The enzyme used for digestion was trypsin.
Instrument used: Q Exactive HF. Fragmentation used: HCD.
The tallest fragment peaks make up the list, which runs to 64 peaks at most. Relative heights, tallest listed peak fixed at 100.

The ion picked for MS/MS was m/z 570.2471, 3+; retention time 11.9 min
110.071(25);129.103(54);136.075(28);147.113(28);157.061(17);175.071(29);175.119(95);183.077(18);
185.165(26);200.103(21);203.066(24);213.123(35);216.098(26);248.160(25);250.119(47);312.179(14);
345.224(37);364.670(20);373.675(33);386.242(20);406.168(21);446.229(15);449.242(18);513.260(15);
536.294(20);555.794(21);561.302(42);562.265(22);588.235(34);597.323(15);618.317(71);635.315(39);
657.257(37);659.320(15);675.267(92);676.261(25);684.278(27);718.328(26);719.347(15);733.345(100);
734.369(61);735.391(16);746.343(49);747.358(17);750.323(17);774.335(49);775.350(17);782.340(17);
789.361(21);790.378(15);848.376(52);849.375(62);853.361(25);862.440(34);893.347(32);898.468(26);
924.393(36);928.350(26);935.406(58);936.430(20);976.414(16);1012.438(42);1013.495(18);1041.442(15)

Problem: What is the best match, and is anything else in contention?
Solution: DSGRGDSVSDN(deam)GSEGLR
Estimated confidence: 99%
Next best: n/a

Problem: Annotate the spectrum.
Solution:
175.119	y_1
345.224	y_3
561.302	y_5
618.317	y_6
733.345	y_7
848.376	y_8
935.406	y_9
203.066	b_2
588.235	b_6
675.267	b_7
774.335	b_8
976.414	b_10
657.257	b_7-18
175.071	a_2
746.343	a_8